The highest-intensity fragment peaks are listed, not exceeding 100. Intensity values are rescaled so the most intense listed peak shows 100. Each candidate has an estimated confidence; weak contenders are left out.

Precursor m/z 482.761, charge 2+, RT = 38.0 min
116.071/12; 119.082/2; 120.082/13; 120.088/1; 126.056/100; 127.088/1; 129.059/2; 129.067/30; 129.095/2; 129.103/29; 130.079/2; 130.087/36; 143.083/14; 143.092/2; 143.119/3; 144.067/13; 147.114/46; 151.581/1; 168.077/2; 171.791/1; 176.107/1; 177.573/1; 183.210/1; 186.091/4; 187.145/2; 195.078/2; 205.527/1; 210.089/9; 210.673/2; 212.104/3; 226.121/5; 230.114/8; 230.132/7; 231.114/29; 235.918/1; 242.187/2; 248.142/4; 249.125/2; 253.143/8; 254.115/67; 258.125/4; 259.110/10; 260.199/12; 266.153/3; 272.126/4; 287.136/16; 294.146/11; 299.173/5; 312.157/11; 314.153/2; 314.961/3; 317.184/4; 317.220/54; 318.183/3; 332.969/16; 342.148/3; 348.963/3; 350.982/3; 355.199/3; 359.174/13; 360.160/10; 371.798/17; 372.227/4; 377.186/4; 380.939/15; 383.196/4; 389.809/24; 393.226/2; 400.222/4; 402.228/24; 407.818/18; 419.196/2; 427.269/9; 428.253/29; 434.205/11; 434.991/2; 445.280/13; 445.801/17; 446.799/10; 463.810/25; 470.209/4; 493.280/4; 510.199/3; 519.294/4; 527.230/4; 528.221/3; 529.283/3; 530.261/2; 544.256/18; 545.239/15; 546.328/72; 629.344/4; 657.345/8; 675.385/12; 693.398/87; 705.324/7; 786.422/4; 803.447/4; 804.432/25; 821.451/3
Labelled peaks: 147.114 (y1+) | 260.199 (y2+) | 317.220 (y3+) | 445.280 (y4+) | 546.328 (y5+) | 693.398 (y6+) | 821.451 (y7+) | 144.067 (b1+) | 272.126 (b2+) | 419.196 (b3+) | 705.324 (b6+) | 129.103 (y1-H2O+) | 130.087 (y1-NH3+) | 242.187 (y2-H2O+) | 427.269 (y4-H2O+) | 428.253 (y4-NH3+) | 675.385 (y6-H2O+) | 803.447 (y7-H2O+) | 804.432 (y7-NH3+) | 402.228 (y7-H2O++) | 254.115 (b2-H2O+) | 116.071 (a1+) | 212.104 (internal TQ-H2O) | 230.114 (internal TQ) | 231.114 (internal FT-H2O) | 249.125 (internal FT) | 287.136 (internal TQG) | 299.173 (internal QGL) | 359.174 (internal QFT-H2O) | 377.186 (internal QFT) | 400.222 (internal TQGL) | 434.205 (internal FTQG) | 120.082 (immonium F)
Peptide candidates: {"[Acetyl]-TQFTQGLK": 0.99}
Modifications: acetylation on the N-terminus; Molecular formula: C43H69N11O14; Monoisotopic mass: 963.5025 Da; Matched intensity: 57%; Protein's organism: Homo sapiens; Measured neutral mass: 963.507 Da

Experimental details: Species: Homo sapiens. Fragmentation | HCD.